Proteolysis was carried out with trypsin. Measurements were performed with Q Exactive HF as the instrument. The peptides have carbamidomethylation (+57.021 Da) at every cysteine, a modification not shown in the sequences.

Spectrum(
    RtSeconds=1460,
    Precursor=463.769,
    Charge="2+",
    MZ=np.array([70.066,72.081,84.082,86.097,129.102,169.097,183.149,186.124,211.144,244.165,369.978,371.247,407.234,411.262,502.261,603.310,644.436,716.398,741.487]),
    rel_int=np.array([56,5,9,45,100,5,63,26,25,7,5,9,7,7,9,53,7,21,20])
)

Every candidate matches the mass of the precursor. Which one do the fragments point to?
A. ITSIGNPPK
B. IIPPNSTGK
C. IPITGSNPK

Option C: IPITGSNPK. b and y ions matched in the spectrum: 2 for A, 2 for B and 5 for C.

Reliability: secure
Assigned peaks: 70.066: Imm-P; 84.082: Imm-K-NH3; 86.097: Imm-L/I; 129.102: y_1-H2O; 183.149: a_2; 211.144: b_2; 244.165: y_2; 502.261: y_5; 603.310: y_6; 716.398: y_7